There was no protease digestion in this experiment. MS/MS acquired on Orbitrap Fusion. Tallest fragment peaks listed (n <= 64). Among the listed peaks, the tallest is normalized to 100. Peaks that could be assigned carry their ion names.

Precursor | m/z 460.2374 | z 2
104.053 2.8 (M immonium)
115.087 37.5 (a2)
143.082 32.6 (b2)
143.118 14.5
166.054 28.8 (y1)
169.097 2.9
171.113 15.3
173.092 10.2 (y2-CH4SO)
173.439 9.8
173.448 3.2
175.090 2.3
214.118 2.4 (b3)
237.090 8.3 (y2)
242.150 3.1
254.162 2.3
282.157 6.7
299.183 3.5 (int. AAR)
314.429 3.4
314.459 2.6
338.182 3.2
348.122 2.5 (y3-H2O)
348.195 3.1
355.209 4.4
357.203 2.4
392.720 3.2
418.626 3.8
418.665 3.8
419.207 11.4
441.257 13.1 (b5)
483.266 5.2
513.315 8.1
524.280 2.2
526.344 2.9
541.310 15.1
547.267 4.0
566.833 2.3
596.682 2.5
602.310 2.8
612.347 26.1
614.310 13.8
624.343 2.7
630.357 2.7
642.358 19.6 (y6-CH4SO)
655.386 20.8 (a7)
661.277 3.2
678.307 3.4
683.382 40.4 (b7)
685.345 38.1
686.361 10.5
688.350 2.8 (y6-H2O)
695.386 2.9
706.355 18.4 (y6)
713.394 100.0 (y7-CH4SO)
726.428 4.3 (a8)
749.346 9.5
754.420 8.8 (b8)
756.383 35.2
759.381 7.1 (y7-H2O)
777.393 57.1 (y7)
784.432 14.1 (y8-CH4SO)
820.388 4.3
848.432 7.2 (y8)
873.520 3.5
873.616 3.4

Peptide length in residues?
It has 9 residues.

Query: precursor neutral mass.
It is 918.460 Da, since (m/z − 1.00728) × 2 gives that value.

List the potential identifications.
AAAARIEAM(+15.99) 0.99